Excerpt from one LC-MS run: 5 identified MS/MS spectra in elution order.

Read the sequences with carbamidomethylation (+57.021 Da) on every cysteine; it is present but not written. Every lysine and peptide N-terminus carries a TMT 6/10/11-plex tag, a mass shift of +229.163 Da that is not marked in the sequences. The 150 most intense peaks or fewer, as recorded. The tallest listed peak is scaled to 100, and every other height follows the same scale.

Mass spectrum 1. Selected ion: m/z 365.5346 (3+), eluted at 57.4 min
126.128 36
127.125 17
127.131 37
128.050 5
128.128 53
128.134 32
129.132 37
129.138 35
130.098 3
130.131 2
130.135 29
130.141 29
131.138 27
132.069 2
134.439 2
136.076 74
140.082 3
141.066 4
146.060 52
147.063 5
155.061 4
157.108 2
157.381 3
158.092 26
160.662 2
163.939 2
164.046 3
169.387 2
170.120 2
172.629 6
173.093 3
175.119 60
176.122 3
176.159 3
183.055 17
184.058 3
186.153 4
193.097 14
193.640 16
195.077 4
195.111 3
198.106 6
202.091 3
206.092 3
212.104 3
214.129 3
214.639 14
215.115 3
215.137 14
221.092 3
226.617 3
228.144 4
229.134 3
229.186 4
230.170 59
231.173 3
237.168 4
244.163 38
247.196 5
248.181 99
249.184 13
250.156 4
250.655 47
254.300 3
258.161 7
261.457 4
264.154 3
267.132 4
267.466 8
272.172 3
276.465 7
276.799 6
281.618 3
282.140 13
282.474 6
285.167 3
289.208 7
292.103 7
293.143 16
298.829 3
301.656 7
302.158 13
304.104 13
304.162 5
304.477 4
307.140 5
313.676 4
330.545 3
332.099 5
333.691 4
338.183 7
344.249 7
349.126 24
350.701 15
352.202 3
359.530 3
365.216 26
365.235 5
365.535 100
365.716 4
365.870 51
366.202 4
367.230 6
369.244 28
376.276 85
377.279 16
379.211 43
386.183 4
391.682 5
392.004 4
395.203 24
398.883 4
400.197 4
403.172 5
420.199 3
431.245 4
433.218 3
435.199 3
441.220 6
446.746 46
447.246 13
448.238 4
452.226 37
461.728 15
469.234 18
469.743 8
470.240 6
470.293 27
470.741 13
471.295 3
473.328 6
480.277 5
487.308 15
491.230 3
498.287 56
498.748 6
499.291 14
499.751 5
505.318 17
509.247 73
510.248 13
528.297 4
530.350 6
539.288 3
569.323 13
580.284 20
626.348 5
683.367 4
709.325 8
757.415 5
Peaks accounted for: y1 +R at 175.119, y2 +Y at 338.183, y3 +G at 395.203, y3++ at 198.106, y4 +G at 452.226, y4++ at 226.617, y5 +G at 509.247, y6 +A at 580.284, y7 +E at 709.325, b1++ +R at 193.640, b2++ +E at 258.161, b5++ +AGG at 350.701, b6 +G at 757.415, b6++ at 379.211, y1-H2O at 157.108, y1-NH3 at 158.092, y4-NH3 at 435.199, b2-NH3 at 498.287, b3-NH3 at 569.323, b3-NH3++ at 285.167, b4-NH3 at 626.348, b4-NH3++ at 313.676, b5-NH3 at 683.367, parent-H2O+++ at 359.530, parent+++ at 365.535, Y immonium at 136.076, intact tag at 230.170, reporter ion at 126.128, reporter ion at 127.125, reporter ion at 127.131, reporter ion at 128.128, reporter ion at 128.134, reporter ion at 129.132, reporter ion at 129.138, reporter ion at 130.131, reporter ion at 130.135, reporter ion at 130.141, reporter ion at 131.138, y1 isotope at 176.122, intact tag isotope at 231.173, parent+++ isotope at 365.870, parent+++ 2nd isotope at 366.202, b2-NH3 isotope at 499.291, y5 isotope at 510.248
Candidates:
- REAGGGYR: 0.99
Matched intensity: 52%
Bond coverage: 7 of 7
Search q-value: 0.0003

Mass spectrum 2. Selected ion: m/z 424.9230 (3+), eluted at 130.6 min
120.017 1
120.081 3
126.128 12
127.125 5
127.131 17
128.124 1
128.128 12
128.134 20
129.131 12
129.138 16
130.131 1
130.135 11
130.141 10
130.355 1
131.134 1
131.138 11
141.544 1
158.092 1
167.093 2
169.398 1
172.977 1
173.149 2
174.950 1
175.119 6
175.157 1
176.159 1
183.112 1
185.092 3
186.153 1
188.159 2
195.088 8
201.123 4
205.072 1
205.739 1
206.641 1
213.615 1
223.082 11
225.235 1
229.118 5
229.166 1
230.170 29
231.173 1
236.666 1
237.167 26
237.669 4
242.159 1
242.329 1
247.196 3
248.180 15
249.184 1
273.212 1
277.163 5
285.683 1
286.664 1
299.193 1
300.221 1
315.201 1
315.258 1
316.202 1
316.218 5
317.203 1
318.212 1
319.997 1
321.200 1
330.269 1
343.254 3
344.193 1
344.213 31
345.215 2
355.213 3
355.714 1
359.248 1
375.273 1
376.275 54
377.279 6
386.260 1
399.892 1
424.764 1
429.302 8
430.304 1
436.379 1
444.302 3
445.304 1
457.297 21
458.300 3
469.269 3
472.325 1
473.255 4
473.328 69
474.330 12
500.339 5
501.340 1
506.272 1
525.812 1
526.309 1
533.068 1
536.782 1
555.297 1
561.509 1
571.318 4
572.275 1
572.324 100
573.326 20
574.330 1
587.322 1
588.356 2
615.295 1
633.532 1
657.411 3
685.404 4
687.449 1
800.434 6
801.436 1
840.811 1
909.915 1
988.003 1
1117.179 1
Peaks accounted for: y1 +K at 376.275, y2 +P at 473.328, y2++ at 237.167, y3 +D at 588.356, b1 +N at 344.213, b2 +L at 457.297, b3 +D at 572.324, b4 +I at 685.404, b5 +D at 800.434, y1-NH3 at 359.248, b3-NH3 at 555.297, a1 at 316.218, a2 at 429.302, a4 at 657.411, int. LD-CO at 201.123, int. LD at 229.118, intact tag at 230.170, reporter ion at 126.128, reporter ion at 127.125, reporter ion at 127.131, reporter ion at 128.124, reporter ion at 128.128, reporter ion at 128.134, reporter ion at 129.131, reporter ion at 129.138, reporter ion at 130.131, reporter ion at 130.135, reporter ion at 130.141, reporter ion at 131.134, reporter ion at 131.138, intact tag isotope at 231.173, y2++ isotope at 237.669, b1 isotope at 345.215, y1 isotope at 377.279, a2 isotope at 430.304, b2 isotope at 458.300, y2 isotope at 474.330, b3 isotope at 573.326, b3 2nd isotope at 574.330, b5 isotope at 801.436
Candidates:
- NLDIDPK: 0.99
Matched intensity: 81%
Bond coverage: 6 of 6
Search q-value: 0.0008

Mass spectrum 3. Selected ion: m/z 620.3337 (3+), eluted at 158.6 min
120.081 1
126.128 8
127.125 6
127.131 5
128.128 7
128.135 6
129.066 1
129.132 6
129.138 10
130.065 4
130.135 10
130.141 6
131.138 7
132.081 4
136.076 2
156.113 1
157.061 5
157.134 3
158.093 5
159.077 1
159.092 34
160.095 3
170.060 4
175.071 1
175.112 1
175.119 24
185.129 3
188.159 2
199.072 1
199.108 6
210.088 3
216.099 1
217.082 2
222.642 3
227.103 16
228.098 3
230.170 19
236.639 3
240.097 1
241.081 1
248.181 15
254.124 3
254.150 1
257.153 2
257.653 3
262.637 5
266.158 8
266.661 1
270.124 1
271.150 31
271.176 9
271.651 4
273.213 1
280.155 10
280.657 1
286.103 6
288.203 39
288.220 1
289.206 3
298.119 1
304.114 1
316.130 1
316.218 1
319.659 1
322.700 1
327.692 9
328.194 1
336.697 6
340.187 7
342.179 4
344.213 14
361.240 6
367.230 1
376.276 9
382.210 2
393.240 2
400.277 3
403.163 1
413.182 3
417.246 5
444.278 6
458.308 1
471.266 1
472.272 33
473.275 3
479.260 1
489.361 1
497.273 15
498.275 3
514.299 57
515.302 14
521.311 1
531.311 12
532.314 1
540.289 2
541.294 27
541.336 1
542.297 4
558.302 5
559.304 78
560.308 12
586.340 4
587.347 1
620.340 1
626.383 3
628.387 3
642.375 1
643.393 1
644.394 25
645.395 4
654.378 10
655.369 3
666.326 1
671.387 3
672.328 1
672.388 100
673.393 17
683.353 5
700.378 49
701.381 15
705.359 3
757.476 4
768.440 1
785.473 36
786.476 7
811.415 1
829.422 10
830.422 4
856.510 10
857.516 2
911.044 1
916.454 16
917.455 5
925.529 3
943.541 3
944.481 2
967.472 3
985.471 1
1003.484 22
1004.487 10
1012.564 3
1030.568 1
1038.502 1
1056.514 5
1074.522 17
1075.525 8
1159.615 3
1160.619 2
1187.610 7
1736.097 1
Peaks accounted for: y1 +R at 175.119, y2 +L at 288.203, y3 +E at 417.246, y4 +P at 514.299, y4++ at 257.653, y5 +W at 700.378, y6 +E at 829.422, y7 +S at 916.454, y8 +S at 1003.484, y9 +A at 1074.522, y10 +L at 1187.610, b1 +N at 344.213, b2 +Q at 472.272, b3 +S at 559.304, b4 +L at 672.388, b5 +L at 785.473, b6 +A at 856.510, b7 +S at 943.541, b8 +S at 1030.568, b9 +E at 1159.615, y1-NH3 at 158.093, y2-NH3 at 271.176, y4-NH3 at 497.273, y5-NH3 at 683.353, y5-NH3++ at 342.179, y6-H2O at 811.415, y8-H2O at 985.471, y9-H2O at 1056.514, b3-H2O at 541.294, b4-H2O at 654.378, b5-NH3 at 768.440, b7-H2O at 925.529, b8-H2O at 1012.564, a1 at 316.218, a2 at 444.278, a3 at 531.311, a4 at 644.394, a5 at 757.476, int. SS-H2O at 157.061, int. LA-CO at 157.134, int. AS at 159.077, int. SS at 175.071, int. LA at 185.129, int. SE-H2O at 199.072, int. PE-CO at 199.108, int. QS at 216.099, int. SE at 217.082, int. PE at 227.103, int. SSE-H2O at 286.103, int. EW-H2O at 298.119, int. SSE at 304.114, int. EW at 316.130, int. PEL at 340.187, int. SEW at 403.163, int. EWP at 413.182, W immonium at 159.092, intact tag at 230.170, reporter ion at 126.128, reporter ion at 127.125, reporter ion at 127.131, reporter ion at 128.128, reporter ion at 128.135, reporter ion at 129.132, reporter ion at 129.138, reporter ion at 130.135, reporter ion at 130.141, reporter ion at 131.138, W immonium isotope at 160.095, y2 isotope at 289.206, b2 isotope at 473.275, y4-NH3 isotope at 498.275, y4 isotope at 515.302, a3 isotope at 532.314, b3-H2O isotope at 542.297, b3 isotope at 560.308, a4 isotope at 645.395, b4 isotope at 673.393, y5 isotope at 701.381, b5 isotope at 786.476, y6 isotope at 830.422, b6 isotope at 857.516, y7 isotope at 917.455, y8 isotope at 1004.487, y9 isotope at 1075.525, b9 isotope at 1160.619
Candidates:
- NQSLLASSEWPELR: 0.99
Matched intensity: 82%
Bond coverage: 13 of 13
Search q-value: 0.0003

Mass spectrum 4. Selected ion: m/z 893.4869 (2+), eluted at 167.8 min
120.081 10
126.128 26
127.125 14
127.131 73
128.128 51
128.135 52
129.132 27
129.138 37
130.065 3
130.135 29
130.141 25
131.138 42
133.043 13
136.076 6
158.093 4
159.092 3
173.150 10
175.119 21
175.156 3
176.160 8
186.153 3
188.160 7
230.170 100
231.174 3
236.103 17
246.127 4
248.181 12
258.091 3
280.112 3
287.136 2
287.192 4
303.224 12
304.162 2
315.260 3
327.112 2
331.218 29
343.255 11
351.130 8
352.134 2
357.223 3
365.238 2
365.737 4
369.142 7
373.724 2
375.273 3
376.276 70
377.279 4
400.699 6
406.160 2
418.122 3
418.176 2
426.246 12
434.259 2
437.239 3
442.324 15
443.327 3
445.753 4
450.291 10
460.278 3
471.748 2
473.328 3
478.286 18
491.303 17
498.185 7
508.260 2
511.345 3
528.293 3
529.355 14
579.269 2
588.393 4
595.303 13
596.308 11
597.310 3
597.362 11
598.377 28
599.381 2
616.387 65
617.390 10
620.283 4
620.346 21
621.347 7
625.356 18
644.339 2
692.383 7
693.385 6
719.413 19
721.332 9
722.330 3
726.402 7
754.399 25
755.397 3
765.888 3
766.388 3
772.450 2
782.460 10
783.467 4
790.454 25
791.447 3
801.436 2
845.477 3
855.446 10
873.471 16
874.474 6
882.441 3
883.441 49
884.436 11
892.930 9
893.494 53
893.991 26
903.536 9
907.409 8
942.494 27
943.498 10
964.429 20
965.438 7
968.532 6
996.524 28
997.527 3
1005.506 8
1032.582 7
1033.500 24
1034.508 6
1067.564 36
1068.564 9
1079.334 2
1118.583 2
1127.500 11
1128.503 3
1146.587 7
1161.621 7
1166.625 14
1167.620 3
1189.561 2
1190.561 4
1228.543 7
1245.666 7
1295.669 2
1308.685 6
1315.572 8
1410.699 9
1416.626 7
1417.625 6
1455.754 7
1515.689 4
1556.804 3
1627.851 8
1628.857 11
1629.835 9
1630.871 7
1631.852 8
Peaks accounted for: y1 +K at 376.276, y2 +D at 491.303, y3 +E at 620.346, y4 +V at 719.413, y5 +A at 790.454, y6 +L at 903.536, y7 +E at 1032.582, y8 +E at 1161.621, y9 +F at 1308.685, y10 +F at 1455.754, b1 +T at 331.218, b2 +F at 478.286, b3 +F at 625.356, b4 +E at 754.399, b5 +E at 883.441, b6 +L at 996.524, b7 +A at 1067.564, b8 +V at 1166.625, b9 +E at 1295.669, b10 +D at 1410.699, b2-H2O at 460.278, a1 at 303.224, a2 at 450.291, a3 at 597.362, a4 at 726.402, a5 at 855.446, a6 at 968.532, parent++ at 893.494, int. FEE at 406.160, F immonium at 120.081, intact tag at 230.170, reporter ion at 126.128, reporter ion at 127.125, reporter ion at 127.131, reporter ion at 128.128, reporter ion at 128.135, reporter ion at 129.132, reporter ion at 129.138, reporter ion at 130.135, reporter ion at 130.141, reporter ion at 131.138, intact tag isotope at 231.174, y1 isotope at 377.279, y3 isotope at 621.347, b4 isotope at 755.397, parent++ isotope at 893.991, b6 isotope at 997.527, b7 isotope at 1068.564, b8 isotope at 1167.620
Candidates:
- TFFEELAVEDK: 0.99
Matched intensity: 60%
Bond coverage: 10 of 10
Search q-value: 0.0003

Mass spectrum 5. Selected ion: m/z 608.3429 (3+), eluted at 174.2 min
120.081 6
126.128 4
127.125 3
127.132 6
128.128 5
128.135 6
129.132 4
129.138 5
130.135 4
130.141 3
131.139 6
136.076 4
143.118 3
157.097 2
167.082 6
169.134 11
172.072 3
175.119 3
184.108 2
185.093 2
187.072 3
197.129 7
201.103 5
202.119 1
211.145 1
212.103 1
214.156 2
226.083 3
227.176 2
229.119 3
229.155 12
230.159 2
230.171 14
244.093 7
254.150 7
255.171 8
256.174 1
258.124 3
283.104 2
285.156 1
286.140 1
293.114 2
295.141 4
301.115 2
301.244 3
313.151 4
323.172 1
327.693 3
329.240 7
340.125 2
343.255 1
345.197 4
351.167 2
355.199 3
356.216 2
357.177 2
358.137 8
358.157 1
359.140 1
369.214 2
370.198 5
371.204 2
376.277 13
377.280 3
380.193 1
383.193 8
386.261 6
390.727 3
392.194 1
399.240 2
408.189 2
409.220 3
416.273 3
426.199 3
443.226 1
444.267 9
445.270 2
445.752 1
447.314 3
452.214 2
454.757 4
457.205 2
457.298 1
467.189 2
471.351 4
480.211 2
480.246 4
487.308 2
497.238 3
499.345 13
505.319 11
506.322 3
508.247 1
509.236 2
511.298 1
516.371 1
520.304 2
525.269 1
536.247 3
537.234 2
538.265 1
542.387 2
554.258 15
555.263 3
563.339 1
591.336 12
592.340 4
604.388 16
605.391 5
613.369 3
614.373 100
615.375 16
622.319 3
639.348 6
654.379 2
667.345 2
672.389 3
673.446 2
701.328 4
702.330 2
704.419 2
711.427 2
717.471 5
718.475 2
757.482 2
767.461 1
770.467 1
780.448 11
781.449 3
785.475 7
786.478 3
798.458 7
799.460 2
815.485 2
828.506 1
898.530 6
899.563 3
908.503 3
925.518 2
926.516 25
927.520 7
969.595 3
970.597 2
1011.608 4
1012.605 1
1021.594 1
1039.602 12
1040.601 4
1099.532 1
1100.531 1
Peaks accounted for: b1 +V at 329.240, b2 +G at 386.261, b3 +L at 499.345, b4 +D at 614.373, b5 +P at 711.427, b6 +S at 798.458, b7 +Q at 926.516, b8 +L at 1039.602, b6-H2O at 780.448, b7-H2O at 908.503, b8-H2O at 1021.594, a1 at 301.244, a3 at 471.351, a6 at 770.467, a8 at 1011.608, int. PVG at 254.150, int. GEN-H2O at 283.104, int. NGI at 285.156, int. GLD at 286.140, int. PSQ-H2O at 295.141, int. GEN at 301.115, int. PSQ at 313.151, int. GENG at 358.137, int. GLDP at 383.193, int. PVGEN at 497.238, int. PVGENG at 554.258, intact tag at 230.171, reporter ion at 126.128, reporter ion at 127.125, reporter ion at 127.132, reporter ion at 128.128, reporter ion at 128.135, reporter ion at 129.132, reporter ion at 129.138, reporter ion at 130.135, reporter ion at 130.141, reporter ion at 131.139, int. GENG isotope at 359.140, int. PVGENG isotope at 555.263, b4 isotope at 615.375, b6-H2O isotope at 781.449, b6 isotope at 799.460, b7 isotope at 927.520, a8 isotope at 1012.605, b8 isotope at 1040.601
Candidates:
- VGLDPSQLPVGENGIV: 0.99
Matched intensity: 51%
Bond coverage: 8 of 15
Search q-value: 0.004

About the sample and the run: The sample analysed here came from Homo sapiens. Sample conditions: material: lung tissue; clinical group: never-smoker lung adenocarcinoma without EGFR or ALK alteration; extract: tryptic peptides, high-pH reversed-phase fraction, global proteome; fraction: 14. Digestion enzyme: trypsin. The spectra come from Q Exactive, and fragmentation was by HCD.